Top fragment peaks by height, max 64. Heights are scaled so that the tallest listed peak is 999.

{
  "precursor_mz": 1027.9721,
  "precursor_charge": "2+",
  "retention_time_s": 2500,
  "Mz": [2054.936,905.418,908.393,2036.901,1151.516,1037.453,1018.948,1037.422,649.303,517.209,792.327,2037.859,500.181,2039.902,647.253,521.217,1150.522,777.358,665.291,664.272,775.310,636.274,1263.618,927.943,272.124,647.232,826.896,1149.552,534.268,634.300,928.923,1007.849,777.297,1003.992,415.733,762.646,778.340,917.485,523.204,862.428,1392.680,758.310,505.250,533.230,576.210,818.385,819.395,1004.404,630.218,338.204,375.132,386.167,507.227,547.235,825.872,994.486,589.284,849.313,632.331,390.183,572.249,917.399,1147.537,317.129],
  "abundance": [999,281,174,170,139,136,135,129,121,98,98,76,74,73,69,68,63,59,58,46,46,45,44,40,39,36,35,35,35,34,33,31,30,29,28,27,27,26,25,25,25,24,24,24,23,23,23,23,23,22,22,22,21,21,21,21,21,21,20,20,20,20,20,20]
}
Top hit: AEAMNFQILEMQDQMQK
Confidence: 99%
Modified residues: none
Share of listed intensity explained: 64%
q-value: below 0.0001
Organism: Brucella abortus
Assigned peaks: 2054.936 [parent], 905.418 [b8], 908.393 [y7], 1037.453 [y8], 1018.948 [parent-H2O(2+)], 649.303 [y5], 517.209 [b5], 792.327 [b7], 500.181 [b5-NH3], 647.253 [b6-NH3], 521.217 [int(MNFQ)], 1150.522 [y9], 777.358 [y6], 664.272 [b6], 775.310 [b7-NH3], 1263.618 [y10], 927.943 [y15(2+)], 272.124 [b3], 826.896 [y13(2+)], 534.268 [y4], 818.385 [y13-NH3(2+)], 375.132 [int(MQD)], 1147.537 [b10], 317.129 [int(AMN)]

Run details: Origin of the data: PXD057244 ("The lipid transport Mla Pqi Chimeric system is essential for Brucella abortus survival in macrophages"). The sample was taken from Brucella abortus. Cleavage enzyme: trypsin. For these measurements the instrument was timsTOF Pro.